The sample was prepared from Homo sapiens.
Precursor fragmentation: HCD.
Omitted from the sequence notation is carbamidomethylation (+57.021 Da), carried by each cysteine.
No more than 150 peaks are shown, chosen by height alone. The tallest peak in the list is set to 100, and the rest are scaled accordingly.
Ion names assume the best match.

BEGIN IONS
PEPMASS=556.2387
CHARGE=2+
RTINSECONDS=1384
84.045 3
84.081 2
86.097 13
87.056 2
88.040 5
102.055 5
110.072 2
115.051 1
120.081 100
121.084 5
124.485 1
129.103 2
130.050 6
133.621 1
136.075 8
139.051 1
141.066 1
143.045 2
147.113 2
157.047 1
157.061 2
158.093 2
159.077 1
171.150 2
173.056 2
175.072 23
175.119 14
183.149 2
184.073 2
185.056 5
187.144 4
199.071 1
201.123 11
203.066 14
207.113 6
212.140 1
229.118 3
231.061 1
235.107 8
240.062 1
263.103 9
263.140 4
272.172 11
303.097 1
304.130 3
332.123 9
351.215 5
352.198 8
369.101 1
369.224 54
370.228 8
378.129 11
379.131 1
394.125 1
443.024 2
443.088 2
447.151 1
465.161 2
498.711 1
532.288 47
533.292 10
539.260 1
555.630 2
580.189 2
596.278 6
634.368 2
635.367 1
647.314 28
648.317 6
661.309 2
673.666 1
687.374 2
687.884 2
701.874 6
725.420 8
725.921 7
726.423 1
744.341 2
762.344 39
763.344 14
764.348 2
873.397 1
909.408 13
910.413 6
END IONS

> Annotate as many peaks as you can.
175.119 [y1 +R], 272.172 [y2 +P], 369.224 [y3 +P], 532.288 [y4 +Y], 647.314 [y5 +D], 762.344 [y6 +D], 909.408 [y7 +F], 203.066 [b2 +DS], 465.161 [b4 +FD], 580.189 [b5 +D], 158.093 [y1-NH3], 351.215 [y3-H2O], 352.198 [y3-NH3], 185.056 [b2-H2O], 332.123 [b3-H2O], 447.151 [b4-H2O], 88.040 [a1], 175.072 [a2], 207.113 [SF-CO internal], 231.061 [DD internal], 235.107 [SF internal], 263.103 [FD internal], 378.129 [FDD internal], 394.125 [DDY internal], 120.081 [Imm-F], 136.075 [Imm-Y], 121.084 [Imm-F M+1], 370.228 [y3 M+1], 379.131 [FDD internal M+1], 533.292 [y4 M+1], 648.317 [y5 M+1], 763.344 [y6 M+1], 764.348 [y6 M+2], 910.413 [y7 M+1]

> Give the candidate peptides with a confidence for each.
DSFDDYPPR (99%)

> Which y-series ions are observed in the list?
y1, y2, y3, y4, y5, y6 and y7.

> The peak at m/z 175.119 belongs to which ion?
The peak at m/z 175.119 comes from y1, that is, the last residue (R), charge 1+.

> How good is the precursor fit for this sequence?
The calculated m/z comes out at 556.2382, for an error of +0.9 ppm.

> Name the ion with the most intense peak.
The ion at m/z 120.081 is Imm-F, corresponding to the immonium ion of phenylalanine.